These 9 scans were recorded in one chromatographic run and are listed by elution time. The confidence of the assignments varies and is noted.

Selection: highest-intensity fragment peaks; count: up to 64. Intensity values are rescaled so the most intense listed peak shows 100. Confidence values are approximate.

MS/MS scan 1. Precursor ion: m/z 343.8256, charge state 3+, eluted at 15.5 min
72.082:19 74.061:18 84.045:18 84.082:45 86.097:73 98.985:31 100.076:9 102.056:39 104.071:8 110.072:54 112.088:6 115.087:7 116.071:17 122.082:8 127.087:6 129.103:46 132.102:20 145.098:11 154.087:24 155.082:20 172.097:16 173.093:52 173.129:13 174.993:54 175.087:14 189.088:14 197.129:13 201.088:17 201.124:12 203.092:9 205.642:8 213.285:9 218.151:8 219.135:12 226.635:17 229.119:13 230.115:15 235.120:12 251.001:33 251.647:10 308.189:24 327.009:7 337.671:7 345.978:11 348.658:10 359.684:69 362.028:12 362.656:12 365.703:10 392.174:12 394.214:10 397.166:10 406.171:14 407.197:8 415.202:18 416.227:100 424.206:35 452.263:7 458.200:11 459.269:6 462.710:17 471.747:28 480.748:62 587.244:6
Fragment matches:
- y(1) +L, 132.102
- y(2) +S, 219.135
- y(7)++, 407.197
- b(7)++, 406.171
- y(2)-H2O, 201.124
- y(8)-H2O++, 462.710
- b(7)-H2O++, 397.166
- a(2), 189.088
- imm. E-H2O, 84.045
- imm. L/I, 86.097
- imm. E, 102.056
- imm. H, 110.072
- imm. R-NH3, 112.088
Peptide call: SERGDEHSL
Chance of being right: 70%
Next best: another sequence or form 30%

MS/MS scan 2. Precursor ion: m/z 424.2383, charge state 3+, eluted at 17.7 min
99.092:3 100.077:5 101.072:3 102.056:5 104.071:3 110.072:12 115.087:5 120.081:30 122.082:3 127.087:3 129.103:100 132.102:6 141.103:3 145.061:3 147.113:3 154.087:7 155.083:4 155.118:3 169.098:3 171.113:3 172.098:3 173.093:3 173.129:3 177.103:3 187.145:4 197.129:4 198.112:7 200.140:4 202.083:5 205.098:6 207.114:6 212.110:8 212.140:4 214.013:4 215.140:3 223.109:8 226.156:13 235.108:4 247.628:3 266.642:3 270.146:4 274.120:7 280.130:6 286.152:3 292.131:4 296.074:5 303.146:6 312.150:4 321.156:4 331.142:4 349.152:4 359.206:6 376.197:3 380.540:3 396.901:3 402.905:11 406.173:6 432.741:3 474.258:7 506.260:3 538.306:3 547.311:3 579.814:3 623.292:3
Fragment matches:
- y(1) +L, 132.102
- b(2) +RE, 286.152
- b(3)++ +H, 212.110
- b(4)++ +A, 247.628
- b(5) +E, 623.292
- b(5)++, 312.150
- b(6)++ +K, 376.197
- b(7)++ +L, 432.741
- b(8)++ +M[Oxidation], 506.260
- b(5)-H2O++, 303.146
- prec-CH4SO+++, 402.905
- imm. E, 102.056
- imm. H, 110.072
Peptide call: REHAEKLM[Oxidation]KL
Chance of being right: 90%
Modifications: oxidation on M8; Precursor mass error: +5.3 ppm; Residues whose order the peaks leave open: R1-E2

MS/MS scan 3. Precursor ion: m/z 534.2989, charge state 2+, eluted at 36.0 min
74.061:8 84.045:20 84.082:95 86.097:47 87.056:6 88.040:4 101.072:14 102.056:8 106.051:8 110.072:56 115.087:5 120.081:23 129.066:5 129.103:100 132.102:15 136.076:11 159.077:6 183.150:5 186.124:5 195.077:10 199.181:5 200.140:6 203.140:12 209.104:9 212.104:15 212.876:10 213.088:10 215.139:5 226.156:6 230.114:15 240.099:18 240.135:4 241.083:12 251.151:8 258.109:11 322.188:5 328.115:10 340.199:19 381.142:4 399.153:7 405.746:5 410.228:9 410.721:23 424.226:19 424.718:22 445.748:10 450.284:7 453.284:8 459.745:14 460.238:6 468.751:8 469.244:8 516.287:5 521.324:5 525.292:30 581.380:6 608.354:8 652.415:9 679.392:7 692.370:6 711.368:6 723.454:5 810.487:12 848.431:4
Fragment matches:
- y(1) +L, 132.102
- y(2) +A, 203.140
- y(3) +H, 340.199
- y(4) +L, 453.284
- y(5) +K, 581.380
- y(6) +A, 652.415
- y(7) +A, 723.454
- y(8) +S, 810.487
- y(8)++, 405.746
- b(2) +QE, 258.109
- b(9)++, 468.751
- y(3)-H2O, 322.188
- b(2)-H2O, 240.099
- b(2)-NH3, 241.083
- b(3)-NH3, 328.115
- b(4)-NH3, 399.153
- b(7)-NH3, 711.368
- b(8)-NH3, 848.431
- b(8)-H2O++, 424.226
- b(8)-NH3++, 424.718
- b(9)-H2O++, 459.745
- b(9)-NH3++, 460.238
- a(1), 101.072
- a(2), 230.114
- prec-H2O++, 525.292
- SA internal, 159.077
- AK internal, 200.140
- HA internal, 209.104
- LH internal, 251.151
- AKLH internal, 450.284
- imm. E-H2O, 84.045
- imm. K-NH3, 84.082
- imm. L/I, 86.097
- imm. E, 102.056
- imm. H, 110.072
Peptide call: QESAAKLHAL
Chance of being right: 99%
Modifications: none; Precursor mass error: +5.7 ppm; Residues whose order the peaks leave open: Q1-E2

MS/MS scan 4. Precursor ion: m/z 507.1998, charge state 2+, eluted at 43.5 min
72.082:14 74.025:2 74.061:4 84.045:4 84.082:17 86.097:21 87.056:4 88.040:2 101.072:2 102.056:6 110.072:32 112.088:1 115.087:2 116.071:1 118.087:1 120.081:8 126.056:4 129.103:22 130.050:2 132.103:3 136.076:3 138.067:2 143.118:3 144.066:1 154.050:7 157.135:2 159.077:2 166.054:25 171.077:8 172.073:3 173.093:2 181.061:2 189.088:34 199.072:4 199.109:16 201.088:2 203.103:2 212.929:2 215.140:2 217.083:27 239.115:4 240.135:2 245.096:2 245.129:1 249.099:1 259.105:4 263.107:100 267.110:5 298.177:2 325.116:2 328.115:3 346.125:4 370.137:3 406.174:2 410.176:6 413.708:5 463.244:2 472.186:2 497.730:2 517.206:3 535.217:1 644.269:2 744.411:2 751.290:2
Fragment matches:
- y(1) +M[Oxidation], 166.054
- y(2) +P, 263.107
- y(3) +F, 410.176
- b(2) +SE, 217.083
- b(3) +E, 346.125
- b(7), 751.290
- y(2)-CH4SO, 199.109
- y(2)-H2O, 245.096
- b(2)-H2O, 199.072
- b(3)-H2O, 328.115
- a(2), 189.088
- GN internal, 172.073
- FP internal, 245.129
- SGN internal, 259.105
- SGNF internal, 406.174
- imm. E-H2O, 84.045
- imm. N, 87.056
- imm. E, 102.056
- imm. F, 120.081
Peptide call: SEESGNFPM[Oxidation]
Chance of being right: 99%
Modifications: oxidation on M9; Precursor mass error: +4.2 ppm; Residues whose order the peaks leave open: S1-E2, S4-N6

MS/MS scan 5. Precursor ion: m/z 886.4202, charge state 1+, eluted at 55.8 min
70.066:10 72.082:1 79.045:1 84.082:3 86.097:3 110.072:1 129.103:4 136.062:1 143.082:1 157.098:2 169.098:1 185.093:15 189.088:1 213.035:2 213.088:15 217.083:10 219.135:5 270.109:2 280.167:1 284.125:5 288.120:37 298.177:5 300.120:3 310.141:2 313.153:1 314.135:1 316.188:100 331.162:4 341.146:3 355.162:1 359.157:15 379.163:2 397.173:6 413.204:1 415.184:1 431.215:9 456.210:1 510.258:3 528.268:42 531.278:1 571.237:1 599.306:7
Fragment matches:
- y(2) +SL, 219.135
- y(3) +P, 316.188
- y(4) +D, 431.215
- y(5) +P, 528.268
- y(6) +A, 599.306
- b(2) +SE, 217.083
- b(3) +A, 288.120
- b(4) +A, 359.157
- b(5) +P, 456.210
- b(6) +D, 571.237
- y(3)-H2O, 298.177
- y(4)-H2O, 413.204
- y(5)-H2O, 510.258
- b(4)-H2O, 341.146
- a(2), 189.088
- a(4), 331.162
- AA internal, 143.082
- PS-CO internal, 157.098
- AP internal, 169.098
- PS internal, 185.093
- PD internal, 213.088
- APD internal, 284.125
- DPS internal, 300.120
- PDP internal, 310.141
- AAPD internal, 355.162
- PDPS internal, 397.173
- imm. P, 70.066
- imm. L/I, 86.097
Peptide call: SEAAPDPSL
Chance of being right: 99%
Modifications: none; Precursor mass error: +5.6 ppm; Residues whose order the peaks leave open: S1-E2, S8-L9

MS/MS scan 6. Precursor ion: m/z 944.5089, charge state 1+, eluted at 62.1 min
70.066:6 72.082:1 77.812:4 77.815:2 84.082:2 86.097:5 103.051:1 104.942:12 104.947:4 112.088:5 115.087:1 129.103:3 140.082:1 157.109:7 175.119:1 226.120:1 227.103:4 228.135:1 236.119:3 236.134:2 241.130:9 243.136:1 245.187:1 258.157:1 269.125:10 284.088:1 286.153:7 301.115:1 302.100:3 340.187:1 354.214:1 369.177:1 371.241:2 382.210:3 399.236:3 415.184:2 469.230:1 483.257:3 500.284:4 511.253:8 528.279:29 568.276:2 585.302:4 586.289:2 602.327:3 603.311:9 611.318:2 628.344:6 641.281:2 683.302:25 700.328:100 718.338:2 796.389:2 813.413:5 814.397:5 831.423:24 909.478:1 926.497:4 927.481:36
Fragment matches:
- y(2) +LL, 245.187
- b(2) +RE, 286.153
- b(3) +I, 399.236
- b(4) +E, 528.279
- b(5) +G, 585.302
- b(6) +D, 700.328
- b(7) +L, 813.413
- b(4)-NH3, 511.253
- b(5)-NH3, 568.276
- b(6)-NH3, 683.302
- b(7)-NH3, 796.389
- a(2), 258.157
- a(3), 371.241
- a(4), 500.284
- prec-H2O, 926.497
- prec-NH3, 927.481
- EI internal, 243.136
- EGD-H2O internal, 284.088
- EGD internal, 302.100
- IEGD internal, 415.184
- imm. L/I, 86.097
- imm. R-NH3, 112.088
Peptide call: REIEGDLL
Chance of being right: 99%
Modifications: none; Precursor mass error: +4.4 ppm; Residues whose order the peaks leave open: R1-E2

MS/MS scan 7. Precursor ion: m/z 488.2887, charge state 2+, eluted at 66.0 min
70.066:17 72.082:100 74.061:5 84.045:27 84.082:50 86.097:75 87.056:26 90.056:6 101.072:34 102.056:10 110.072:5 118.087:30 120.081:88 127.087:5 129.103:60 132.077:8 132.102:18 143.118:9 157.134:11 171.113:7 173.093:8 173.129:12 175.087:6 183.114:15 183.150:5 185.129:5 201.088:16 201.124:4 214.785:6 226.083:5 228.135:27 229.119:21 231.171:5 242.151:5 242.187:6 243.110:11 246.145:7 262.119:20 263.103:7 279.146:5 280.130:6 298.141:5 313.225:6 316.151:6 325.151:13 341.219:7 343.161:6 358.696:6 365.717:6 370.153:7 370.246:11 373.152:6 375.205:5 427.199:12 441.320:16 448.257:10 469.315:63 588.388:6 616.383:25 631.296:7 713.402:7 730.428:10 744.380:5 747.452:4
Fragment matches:
- y(1) +V, 118.087
- y(2) +Q, 246.145
- b(2) +KL, 242.187
- b(4) +GA, 370.246
- b(5) +V, 469.315
- b(6) +F, 616.383
- b(7) +N, 730.428
- b(7)++, 365.717
- y(2)-H2O, 228.135
- y(2)-NH3, 229.119
- y(3)-NH3, 343.161
- b(7)-NH3, 713.402
- a(5), 441.320
- a(6), 588.388
- LG-CO internal, 143.118
- LG internal, 171.113
- LGA internal, 242.151
- NQ internal, 243.110
- FN internal, 262.119
- LGAV internal, 341.219
- GAVF internal, 375.205
- imm. V, 72.082
- imm. Q-NH3, 84.045
- imm. K-NH3, 84.082
- imm. L/I, 86.097
- imm. N, 87.056
- imm. Q, 101.072
- imm. F, 120.081
Peptide call: KLGAVFNQV
Chance of being right: 99%
Modifications: none; Precursor mass error: +8.1 ppm; Residues whose order the peaks leave open: K1-L2, G3-A4

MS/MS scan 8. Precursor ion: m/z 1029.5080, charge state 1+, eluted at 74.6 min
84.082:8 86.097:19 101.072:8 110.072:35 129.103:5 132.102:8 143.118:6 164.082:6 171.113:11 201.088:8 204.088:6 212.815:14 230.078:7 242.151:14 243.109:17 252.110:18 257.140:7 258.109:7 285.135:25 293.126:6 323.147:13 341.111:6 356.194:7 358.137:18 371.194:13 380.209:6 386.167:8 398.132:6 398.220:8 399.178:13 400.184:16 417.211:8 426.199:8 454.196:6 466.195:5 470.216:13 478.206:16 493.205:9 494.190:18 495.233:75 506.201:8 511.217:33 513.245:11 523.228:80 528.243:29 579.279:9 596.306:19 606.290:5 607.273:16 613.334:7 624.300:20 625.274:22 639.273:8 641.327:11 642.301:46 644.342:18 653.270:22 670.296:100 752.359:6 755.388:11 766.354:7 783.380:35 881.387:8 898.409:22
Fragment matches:
- y(1) +L, 132.102
- y(5), 644.342
- b(2) +AE, 201.088
- b(4) +AN, 386.167
- b(5) +H, 523.228
- b(6) +F, 670.296
- b(7) +I, 783.380
- b(8) +D, 898.409
- b(5)-NH3, 506.201
- b(6)-NH3, 653.270
- b(7)-NH3, 766.354
- b(8)-NH3, 881.387
- a(5), 495.233
- a(6), 642.301
- a(7), 755.388
- ANH internal, 323.147
- HFI internal, 398.220
- NHF internal, 399.178
- ANHF internal, 470.216
- HFID internal, 513.245
- imm. L/I, 86.097
- imm. H, 110.072
Peptide call: AEANHFIDL
Chance of being right: 99%
Modifications: none; Precursor mass error: +7.8 ppm; Residues whose order the peaks leave open: A1-E2, A3-N4

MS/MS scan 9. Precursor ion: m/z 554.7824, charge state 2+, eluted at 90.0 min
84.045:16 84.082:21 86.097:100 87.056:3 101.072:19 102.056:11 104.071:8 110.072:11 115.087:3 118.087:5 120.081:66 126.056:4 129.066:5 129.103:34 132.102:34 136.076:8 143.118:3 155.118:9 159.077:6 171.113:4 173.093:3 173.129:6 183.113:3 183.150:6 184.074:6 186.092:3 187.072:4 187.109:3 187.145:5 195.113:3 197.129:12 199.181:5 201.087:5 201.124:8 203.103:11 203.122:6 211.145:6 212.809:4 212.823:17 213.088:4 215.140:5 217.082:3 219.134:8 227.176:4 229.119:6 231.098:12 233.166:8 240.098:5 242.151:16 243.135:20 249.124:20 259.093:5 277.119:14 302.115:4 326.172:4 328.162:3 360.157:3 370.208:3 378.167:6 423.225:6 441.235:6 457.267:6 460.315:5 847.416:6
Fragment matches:
- y(1) +L, 132.102
- b(2) +TE, 231.098
- b(3) +F, 378.167
- y(2)-H2O, 242.151
- y(2)-NH3, 243.135
- y(3)-H2O, 370.208
- b(2)-H2O, 213.088
- b(3)-H2O, 360.157
- a(2), 203.103
- imm. E-H2O, 84.045
- imm. L/I, 86.097
- imm. Q, 101.072
- imm. E, 102.056
- imm. F, 120.081
Peptide call: TEFETLQQL
Chance of being right: 90%
Modifications: none; Precursor mass error: +4.9 ppm; Residues whose order the peaks leave open: T1-E2, E4-Q8

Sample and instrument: The sample derives from Homo sapiens. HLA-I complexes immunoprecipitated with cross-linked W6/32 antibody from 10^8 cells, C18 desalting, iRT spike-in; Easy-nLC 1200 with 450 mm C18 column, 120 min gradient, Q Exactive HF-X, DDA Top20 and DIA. Recorded for this sample: strain: HAP1; material: cultured cells; extract: HLA class I immunopeptides (W6/32 immunoprecipitation). The peptides under study were measured in the absence of a protease digestion step. Peptide fragmentation: HCD.